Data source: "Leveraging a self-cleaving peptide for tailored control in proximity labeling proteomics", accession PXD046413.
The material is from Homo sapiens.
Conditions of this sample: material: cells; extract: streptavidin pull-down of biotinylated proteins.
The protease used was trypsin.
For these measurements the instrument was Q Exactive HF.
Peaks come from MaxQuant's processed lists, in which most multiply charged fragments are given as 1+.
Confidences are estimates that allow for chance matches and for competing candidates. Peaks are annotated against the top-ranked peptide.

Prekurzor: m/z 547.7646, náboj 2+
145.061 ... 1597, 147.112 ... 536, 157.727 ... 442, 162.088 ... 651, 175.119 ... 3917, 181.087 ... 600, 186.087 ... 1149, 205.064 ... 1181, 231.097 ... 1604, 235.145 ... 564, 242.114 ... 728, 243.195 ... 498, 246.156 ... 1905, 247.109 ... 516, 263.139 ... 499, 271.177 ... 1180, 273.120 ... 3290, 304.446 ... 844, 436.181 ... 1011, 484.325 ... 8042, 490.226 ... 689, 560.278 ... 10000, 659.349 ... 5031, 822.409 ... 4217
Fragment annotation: 145.061 (b_2); 175.119 (y_1); 186.087 (int. GQ); 235.145 (int. YV-28); 246.156 (y_2); 263.139 (int. YV); 273.120 (b_3); 436.181 (b_4); 560.278 (y_6); 659.349 (y_7); 822.409 (y_8)
Candidate peptides:
#1 SGQYVGGAEAR (99%)
Molecular formula: C45H71N15O17
Calculated mass: 1093.5152 Da
Matched intensity: 65%
Bond coverage: 6 of 10
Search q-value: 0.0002
Protein match: Streptavidin (P22629)
Position in protein: 117-127
Measured neutral mass: 1093.515 Da
Residues whose order the peaks leave open: S1-G2, G6-E9